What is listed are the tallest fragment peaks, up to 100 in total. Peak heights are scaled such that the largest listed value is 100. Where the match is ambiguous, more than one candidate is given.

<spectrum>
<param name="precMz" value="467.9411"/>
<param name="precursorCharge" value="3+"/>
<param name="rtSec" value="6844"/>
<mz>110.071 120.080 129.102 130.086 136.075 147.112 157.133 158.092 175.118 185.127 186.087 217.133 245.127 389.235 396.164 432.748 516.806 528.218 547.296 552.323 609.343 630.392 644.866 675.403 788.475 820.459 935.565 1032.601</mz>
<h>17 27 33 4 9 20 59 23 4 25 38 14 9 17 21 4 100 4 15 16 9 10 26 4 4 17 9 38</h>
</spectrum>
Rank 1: LANAPFLKVEATK (possible); or LANAPFIKVEATK (possible)
Neutral mass: 1400.801 Da
Annotated peaks under the best match: 516.806 is y(9)++, 157.133 is a(2), 1032.601 is y(9), 186.087 is int AN, 129.102 is y(1)-H2O, 120.080 is F immonium, 644.866 is y(12)++, 185.127 is b(2), 158.092 is int AN-CO, 147.112 is y(1), 552.323 is y(10)++, 217.133 is int PF-CO, 609.343 is y(11)++, 245.127 is int PF, 935.565 is y(8), 675.403 is y(6), 130.086 is y(1)-NH3, 788.475 is y(7)

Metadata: Sample from Pseudomonas putida KT2440. Sample details: strain: PaW85 (KT2440 isogenic); material: whole cells; genotype: wild type; medium: M9 glucose + casamino acids; time: mid-log phase. The sample was digested using trypsin. What were the spectra measured on? LTQ Orbitrap XL.